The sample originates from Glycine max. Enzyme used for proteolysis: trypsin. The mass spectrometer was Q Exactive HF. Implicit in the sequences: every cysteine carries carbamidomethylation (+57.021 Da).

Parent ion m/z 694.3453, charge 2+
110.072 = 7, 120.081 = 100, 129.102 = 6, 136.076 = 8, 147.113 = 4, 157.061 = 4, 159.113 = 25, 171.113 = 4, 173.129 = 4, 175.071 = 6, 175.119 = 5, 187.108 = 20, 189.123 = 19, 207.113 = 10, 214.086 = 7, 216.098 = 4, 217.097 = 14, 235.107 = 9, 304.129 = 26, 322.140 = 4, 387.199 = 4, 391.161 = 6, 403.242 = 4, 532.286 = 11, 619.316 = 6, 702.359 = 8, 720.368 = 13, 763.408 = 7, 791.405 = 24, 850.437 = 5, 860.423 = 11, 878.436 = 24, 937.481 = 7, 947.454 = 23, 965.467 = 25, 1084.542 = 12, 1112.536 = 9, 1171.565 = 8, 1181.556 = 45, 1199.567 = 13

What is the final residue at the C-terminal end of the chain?
The residue is alanine (A).

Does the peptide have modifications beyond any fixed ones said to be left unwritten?
Nope.

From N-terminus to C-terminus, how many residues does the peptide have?
13 residues long.

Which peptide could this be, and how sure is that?
1) RFVESTASSFSVA, probability 99%

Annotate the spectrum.
imm F = 120.081; b11-H2O = 1181.556; internal SSF-H2O = 304.129; b9 = 965.467; internal SV-CO = 159.113; b7 = 791.405; b8 = 878.436; b9-H2O = 947.454; internal SV = 187.108; y2 = 189.123; internal SF-H2O = 217.097; b6 = 720.368; b11 = 1199.567; a10 = 1084.542; b8-H2O = 860.423; b4 = 532.286; internal SF-CO = 207.113; internal SF = 235.107; b10 = 1112.536; a11 = 1171.565; b6-H2O = 702.359; a7 = 763.408; b5 = 619.316; internal SS = 175.071; a8 = 850.437; internal SSF = 322.140; internal SS-H2O = 157.061; b3 = 403.242; y2-H2O = 171.113; b7-H2O 2+ = 387.199